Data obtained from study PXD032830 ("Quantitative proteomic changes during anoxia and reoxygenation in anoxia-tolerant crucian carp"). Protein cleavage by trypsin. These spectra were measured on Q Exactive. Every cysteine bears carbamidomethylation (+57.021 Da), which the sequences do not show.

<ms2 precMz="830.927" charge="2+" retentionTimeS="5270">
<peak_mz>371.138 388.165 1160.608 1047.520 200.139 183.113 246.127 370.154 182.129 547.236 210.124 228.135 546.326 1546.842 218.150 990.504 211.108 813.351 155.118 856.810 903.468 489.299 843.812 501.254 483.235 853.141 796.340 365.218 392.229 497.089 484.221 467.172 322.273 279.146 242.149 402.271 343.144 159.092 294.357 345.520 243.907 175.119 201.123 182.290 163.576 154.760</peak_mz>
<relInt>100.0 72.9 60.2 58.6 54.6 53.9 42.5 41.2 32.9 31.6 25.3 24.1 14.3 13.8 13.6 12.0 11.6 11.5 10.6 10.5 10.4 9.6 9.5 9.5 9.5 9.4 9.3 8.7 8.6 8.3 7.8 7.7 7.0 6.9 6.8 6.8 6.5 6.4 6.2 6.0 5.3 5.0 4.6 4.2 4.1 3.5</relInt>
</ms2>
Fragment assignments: b3-NH3 371.14, b3 388.17, y12 1160.61, y11 1047.52, a2 200.14, b3-H2O 370.15, b2-H2O 210.12, b2 228.14, y6 546.33, y2 218.15, y10 990.50, b2-NH3 211.11, y9 903.47, y5 489.30, b4 501.25, b4-H2O 483.24, b4-NH3 484.22, y4 402.27, immonium W 159.09, y2-NH3 201.12
Interpretation: QVCIIGSGNWGSAIAK
P(correct): 99%
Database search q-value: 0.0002
Order not fixed by the main ion series: Q1-V2, G8-W10, A13-I14, A15-K16